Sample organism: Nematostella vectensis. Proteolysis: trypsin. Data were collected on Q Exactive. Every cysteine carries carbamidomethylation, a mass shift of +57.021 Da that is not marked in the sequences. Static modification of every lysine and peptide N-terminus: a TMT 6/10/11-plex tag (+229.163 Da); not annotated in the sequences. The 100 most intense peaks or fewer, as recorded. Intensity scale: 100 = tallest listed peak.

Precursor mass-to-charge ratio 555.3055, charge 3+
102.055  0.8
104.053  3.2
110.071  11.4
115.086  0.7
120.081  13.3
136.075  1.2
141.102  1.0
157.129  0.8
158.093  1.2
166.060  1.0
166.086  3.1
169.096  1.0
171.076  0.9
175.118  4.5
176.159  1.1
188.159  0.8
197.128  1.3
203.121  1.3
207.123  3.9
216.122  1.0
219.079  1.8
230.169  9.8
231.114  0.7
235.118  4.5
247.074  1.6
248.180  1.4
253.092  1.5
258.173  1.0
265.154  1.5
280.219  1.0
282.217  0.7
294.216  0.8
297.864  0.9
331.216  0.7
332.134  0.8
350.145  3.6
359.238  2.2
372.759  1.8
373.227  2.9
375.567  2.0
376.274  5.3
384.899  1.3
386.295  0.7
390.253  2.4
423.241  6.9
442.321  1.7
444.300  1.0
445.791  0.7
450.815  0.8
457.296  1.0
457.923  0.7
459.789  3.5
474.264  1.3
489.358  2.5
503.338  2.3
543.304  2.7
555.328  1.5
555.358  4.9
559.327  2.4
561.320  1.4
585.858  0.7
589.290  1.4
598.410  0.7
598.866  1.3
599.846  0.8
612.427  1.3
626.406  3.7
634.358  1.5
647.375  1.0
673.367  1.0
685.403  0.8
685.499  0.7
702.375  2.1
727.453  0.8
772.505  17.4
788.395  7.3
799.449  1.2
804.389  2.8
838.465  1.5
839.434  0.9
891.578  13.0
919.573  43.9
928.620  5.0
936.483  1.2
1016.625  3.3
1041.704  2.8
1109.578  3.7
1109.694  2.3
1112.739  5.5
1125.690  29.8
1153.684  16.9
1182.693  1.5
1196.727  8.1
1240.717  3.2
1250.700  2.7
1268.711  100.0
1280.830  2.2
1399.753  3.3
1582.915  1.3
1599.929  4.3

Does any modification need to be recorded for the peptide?
The answer is no.

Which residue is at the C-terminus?
Phenylalanine (F)

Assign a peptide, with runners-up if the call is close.
#1 KGQFPHDMVF: very likely

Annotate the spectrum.
166.086 y1 | 265.154 y2 | 294.216 b1 2+ | 772.505 b3 | 919.573 b4 | 1016.625 b5 | 1153.684 b6 | 1268.711 b7 | 1399.753 b8 | 1250.700 b7-H2O | 891.578 a4 | 1125.690 a6 | 1240.717 a7 | 203.121 internal MV-CO | 207.123 internal PH-CO | 219.079 internal DM-CO | 231.114 internal MV | 235.118 internal PH | 247.074 internal DM | 253.092 internal HD | 350.145 internal PHD | 104.053 immonium M | 110.071 immonium H | 120.081 immonium F | 230.169 tag ion

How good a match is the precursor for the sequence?
Calculation gives m/z 555.3059, hence an error of -0.7 ppm.

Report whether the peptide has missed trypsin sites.
Yes: after K1 (1 in all).

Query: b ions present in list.
b1, b3, b4, b5, b6, b7 and b8.

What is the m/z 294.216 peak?
It is b1 2+ at m/z 294.216: the first residue (K), charge 2+.